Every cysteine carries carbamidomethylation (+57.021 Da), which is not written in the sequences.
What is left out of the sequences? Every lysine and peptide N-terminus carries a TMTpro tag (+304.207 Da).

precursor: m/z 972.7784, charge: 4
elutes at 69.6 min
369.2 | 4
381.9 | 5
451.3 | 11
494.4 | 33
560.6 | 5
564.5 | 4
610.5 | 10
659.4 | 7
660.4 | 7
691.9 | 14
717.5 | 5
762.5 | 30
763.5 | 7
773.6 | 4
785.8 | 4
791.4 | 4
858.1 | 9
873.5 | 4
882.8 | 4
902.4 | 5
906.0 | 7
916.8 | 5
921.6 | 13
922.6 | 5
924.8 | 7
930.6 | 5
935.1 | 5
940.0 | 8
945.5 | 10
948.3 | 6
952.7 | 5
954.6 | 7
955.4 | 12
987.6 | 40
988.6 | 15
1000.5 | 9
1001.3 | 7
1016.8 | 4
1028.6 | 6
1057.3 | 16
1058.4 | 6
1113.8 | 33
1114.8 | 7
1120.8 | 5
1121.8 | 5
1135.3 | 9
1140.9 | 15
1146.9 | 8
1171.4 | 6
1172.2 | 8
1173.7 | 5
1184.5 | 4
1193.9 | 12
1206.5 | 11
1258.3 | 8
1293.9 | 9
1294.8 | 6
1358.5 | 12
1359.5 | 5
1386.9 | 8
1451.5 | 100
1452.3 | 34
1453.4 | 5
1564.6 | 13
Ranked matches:
1. KPQSAVYSTGSN(+0.98)GILLCEAEGEPQPTIK (strong, 90%)
Elemental formula: C152[13C]21H282N36[15N]6O55S | Theoretical neutral mass: 3887.0808 Da | Mass error: +0.9 ppm | Intensity explained: 58% | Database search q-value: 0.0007 | Measured neutral mass: 3887.084 Da | Order taken from the database: K1-A5, S8-S11, N12-I14, P23-Q24, P25-T26
What each peak is: 451.3 [y1]; 564.5 [y2]; 762.5 [y4]; 381.9 [y4(2+)]; 987.6 [y6]; 494.4 [y6(2+)]; 1173.7 [y8]; 1120.8 [b5]; 610.5 [b6(2+)]; 691.9 [b7(2+)]; 858.1 [b11(2+)]; 1000.5 [b14(2+)]; 1057.3 [b15(2+)]; 1113.8 [b16(2+)]; 1193.9 [b17(2+)]; 1258.3 [b18(2+)]; 1293.9 [b19(2+)]; 1358.5 [b20(2+)]; 1386.9 [b21(2+)]; 1451.5 [b22(2+)]; 873.5 [y5-17]; 763.5 [y4 M+1]; 988.6 [y6 M+1]; 1121.8 [b5 M+1]

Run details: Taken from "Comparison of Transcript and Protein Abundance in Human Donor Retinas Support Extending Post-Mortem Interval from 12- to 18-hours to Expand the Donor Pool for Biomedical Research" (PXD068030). In terms of species, the sample is from Homo sapiens. Sample details: material: retina (macular punch inferior to fovea); mixed in multiplex: post-mortem interval 12 h and 18 h, 7 donors; fraction: high pH fraction 24% acetonitrile. Digested with trypsin. Tandem mass spectra were obtained on Orbitrap Eclipse by means of CID fragmentation. Low-resolution MS/MS; allow 0.5 m/z on fragment masses.